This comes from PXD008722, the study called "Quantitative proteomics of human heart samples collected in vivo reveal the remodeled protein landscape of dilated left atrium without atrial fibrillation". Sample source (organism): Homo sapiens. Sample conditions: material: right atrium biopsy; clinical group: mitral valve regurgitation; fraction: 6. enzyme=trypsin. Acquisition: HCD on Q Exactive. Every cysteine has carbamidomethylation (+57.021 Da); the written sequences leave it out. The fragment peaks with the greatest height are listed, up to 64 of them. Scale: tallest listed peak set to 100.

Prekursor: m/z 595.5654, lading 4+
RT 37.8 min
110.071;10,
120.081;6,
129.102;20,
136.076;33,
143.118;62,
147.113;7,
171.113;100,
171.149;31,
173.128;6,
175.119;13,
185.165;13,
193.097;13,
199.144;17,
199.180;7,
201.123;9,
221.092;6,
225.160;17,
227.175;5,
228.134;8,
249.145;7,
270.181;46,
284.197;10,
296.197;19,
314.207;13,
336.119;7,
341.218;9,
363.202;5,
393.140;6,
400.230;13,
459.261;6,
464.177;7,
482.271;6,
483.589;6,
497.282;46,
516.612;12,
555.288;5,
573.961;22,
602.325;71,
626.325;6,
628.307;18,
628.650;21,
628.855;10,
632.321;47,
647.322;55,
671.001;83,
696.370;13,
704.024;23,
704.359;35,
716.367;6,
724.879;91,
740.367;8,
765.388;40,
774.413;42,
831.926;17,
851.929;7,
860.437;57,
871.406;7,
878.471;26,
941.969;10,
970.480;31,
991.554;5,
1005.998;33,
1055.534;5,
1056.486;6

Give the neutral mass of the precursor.
That works out to 2378.232 Da: (m/z − 1.00728) × 4.

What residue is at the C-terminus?
That is arginine (R).

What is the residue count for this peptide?
A total of 24 residues.

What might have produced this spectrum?
VAVVAGYGDVGKGCAQALRGFGAR
How sure: 0.99

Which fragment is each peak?
- imm. F, 120.081
- imm. Y, 136.076
- a2, 143.118
- b2, 171.113
- int(VV-CO), 171.149
- y1, 175.119
- int(GY-CO), 193.097
- int(VV), 199.144
- int(GY), 221.092
- int(VAG), 228.134
- b3, 270.181
- int(YGD), 336.119
- int(AVVA), 341.218
- int(GYGD), 393.140
- y14^3, 483.589
- y15^3, 516.612
- y17^3, 573.961
- y12^2, 632.321
- y19^3, 647.322
- y20^3, 671.001
- y13^2, 696.370
- y21^3, 704.024
- y21^3 M+1, 704.359
- y14-NH3^2, 716.367
- y14^2, 724.879
- y15^2, 774.413
- y16^2, 831.926
- y17-NH3^2, 851.929
- y17^2, 860.437
- y18^2, 941.969
- y19^2, 970.480
- y20^2, 1005.998
- y21^2, 1055.534

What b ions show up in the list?
b2 and b3.

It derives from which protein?
Adenosylhomocysteinase (AHCY, P23526), residues 215 to 238.

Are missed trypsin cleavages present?
Missed after K12 and R19; count 2.